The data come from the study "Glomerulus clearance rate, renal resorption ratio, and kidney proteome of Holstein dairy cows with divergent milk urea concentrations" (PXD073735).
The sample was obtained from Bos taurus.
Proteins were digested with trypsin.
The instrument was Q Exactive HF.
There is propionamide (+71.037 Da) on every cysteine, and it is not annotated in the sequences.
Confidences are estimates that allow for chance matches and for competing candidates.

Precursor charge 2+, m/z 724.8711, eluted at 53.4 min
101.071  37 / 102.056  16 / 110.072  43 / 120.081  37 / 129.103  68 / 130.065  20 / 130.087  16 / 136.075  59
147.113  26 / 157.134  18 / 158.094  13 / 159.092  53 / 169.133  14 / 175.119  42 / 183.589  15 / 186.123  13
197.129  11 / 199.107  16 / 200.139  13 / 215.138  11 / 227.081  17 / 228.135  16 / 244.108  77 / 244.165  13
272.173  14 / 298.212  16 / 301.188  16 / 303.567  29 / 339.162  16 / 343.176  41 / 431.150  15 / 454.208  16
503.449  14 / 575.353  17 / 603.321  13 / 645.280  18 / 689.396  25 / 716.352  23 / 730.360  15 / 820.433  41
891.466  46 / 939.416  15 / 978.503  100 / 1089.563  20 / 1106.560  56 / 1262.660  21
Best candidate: WGVQSAMNTSIVR
Probability: 99%
Mods: none
Chemical formula: C62H101N19O19S
Monoisotopic mass: 1447.7242 Da
Intensity explained: 52%
Cleavages seen: 9 of 12
Protein match: DnaJ homolog subfamily C member 11 (DNAJC11, Q2NL21)
Taxon: Bos taurus
Observed mass: 1447.728 Da
Residues whose order the peaks leave open: T9-V12
Peak labels: y1 +R 175.119, y5 575.353, y6 +N 689.396, y7 +M 820.433, y8 +A 891.466, y9 +S 978.503, y10 +Q 1106.560, y11++ +V 603.321, y12 +G 1262.660, b2 +WG 244.108, b3 +V 343.176, y1-NH3 158.094, b4-NH3 454.208, precursor-NH3++ 716.352, internal VQ-CO 200.139, internal VQ 228.135, Imm-Q 101.071, Imm-W 159.092